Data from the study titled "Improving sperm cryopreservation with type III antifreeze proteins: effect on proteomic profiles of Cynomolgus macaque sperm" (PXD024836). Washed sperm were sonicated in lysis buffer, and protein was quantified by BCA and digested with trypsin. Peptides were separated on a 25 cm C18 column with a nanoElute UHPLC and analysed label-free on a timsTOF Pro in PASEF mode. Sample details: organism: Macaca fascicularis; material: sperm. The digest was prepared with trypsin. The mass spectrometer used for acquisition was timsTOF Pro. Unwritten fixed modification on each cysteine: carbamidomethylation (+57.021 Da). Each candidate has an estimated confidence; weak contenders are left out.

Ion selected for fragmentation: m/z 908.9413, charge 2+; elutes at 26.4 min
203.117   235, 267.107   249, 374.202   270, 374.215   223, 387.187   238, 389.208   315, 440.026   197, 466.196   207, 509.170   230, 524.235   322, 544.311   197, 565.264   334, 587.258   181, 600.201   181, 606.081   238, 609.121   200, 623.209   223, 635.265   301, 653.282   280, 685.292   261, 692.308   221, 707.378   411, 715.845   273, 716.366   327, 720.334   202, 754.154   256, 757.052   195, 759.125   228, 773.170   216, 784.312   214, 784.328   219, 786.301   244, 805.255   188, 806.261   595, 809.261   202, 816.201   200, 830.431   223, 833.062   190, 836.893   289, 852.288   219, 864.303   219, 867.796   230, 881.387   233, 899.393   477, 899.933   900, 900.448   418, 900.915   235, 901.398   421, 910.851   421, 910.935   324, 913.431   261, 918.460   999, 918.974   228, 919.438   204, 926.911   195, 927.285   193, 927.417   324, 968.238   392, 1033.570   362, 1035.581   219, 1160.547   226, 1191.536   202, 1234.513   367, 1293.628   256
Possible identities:
  EKEHEMNVLYGIAQR	90%
Calculated monoisotopic mass: 1815.8938 Da | Share of listed intensity explained: 24% | Bonds covered: 7 of 14 | Order not fixed by the main ion series: E1-E3, N7-L9, G11-I12, A13-R15
Annotation:
203.117   235 = ?, 267.107   249 = ?, 374.202   270 = ?, 374.215   223 = y3, 387.187   238 = b3, 389.208   315 = ?, 440.026   197 = ?, 466.196   207 = ?, 509.170   230 = ?, 524.235   322 = b4, 544.311   197 = y5, 565.264   334 = ?, 587.258   181 = ?, 600.201   181 = ?, 606.081   238 = ?, 609.121   200 = ?, 623.209   223 = ?, 635.265   301 = b5-H2O, 653.282   280 = b5, 685.292   261 = ?, 692.308   221 = ?, 707.378   411 = y6, 715.845   273 = y12^2+, 716.366   327 = ?, 720.334   202 = ?, 754.154   256 = ?, 757.052   195 = ?, 759.125   228 = ?, 773.170   216 = ?, 784.312   214 = ?, 784.328   219 = b6, 786.301   244 = ?, 805.255   188 = ?, 806.261   595 = ?, 809.261   202 = ?, 816.201   200 = ?, 830.431   223 = ?, 833.062   190 = ?, 836.893   289 = ?, 852.288   219 = ?, 864.303   219 = ?, 867.796   230 = ?, 881.387   233 = ?, 899.393   477 = ?, 899.933   900 = prec-H2O^2+, 900.448   418 = prec-NH3^2+, 900.915   235 = ?, 901.398   421 = ?, 910.851   421 = ?, 910.935   324 = ?, 913.431   261 = ?, 918.460   999 = ?, 918.974   228 = ?, 919.438   204 = ?, 926.911   195 = ?, 927.285   193 = ?, 927.417   324 = ?, 968.238   392 = ?, 1033.570   362 = y9, 1035.581   219 = ?, 1160.547   226 = ?, 1191.536   202 = ?, 1234.513   367 = ?, 1293.628   256 = y11